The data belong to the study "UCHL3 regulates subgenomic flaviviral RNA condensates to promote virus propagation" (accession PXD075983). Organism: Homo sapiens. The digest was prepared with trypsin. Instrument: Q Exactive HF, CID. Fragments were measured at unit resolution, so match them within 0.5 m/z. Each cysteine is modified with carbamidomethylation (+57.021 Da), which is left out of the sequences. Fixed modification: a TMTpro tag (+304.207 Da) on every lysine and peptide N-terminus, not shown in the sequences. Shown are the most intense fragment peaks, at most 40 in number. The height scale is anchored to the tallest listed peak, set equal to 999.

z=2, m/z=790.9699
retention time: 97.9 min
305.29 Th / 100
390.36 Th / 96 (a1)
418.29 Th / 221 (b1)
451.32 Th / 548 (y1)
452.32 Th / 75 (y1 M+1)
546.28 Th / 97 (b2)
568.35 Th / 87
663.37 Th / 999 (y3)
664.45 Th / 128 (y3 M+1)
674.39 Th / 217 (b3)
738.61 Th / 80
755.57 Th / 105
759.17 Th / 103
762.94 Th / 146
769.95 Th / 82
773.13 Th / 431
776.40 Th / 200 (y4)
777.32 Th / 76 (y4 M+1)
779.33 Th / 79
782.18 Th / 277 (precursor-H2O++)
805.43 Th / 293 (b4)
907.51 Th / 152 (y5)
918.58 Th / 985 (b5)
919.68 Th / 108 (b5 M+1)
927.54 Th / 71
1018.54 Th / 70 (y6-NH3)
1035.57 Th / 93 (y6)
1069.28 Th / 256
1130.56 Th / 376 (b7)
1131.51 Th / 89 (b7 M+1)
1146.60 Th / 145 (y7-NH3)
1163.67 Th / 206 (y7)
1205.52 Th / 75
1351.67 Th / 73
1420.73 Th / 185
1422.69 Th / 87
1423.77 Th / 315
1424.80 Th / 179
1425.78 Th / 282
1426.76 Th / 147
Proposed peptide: IQQMLPDK 0.99
Chemical formula: C58[13C]14H123N13[15N]4O19S | Error: -0.0 ppm | Share of listed intensity explained: 65% | Cleavages seen: 6 of 7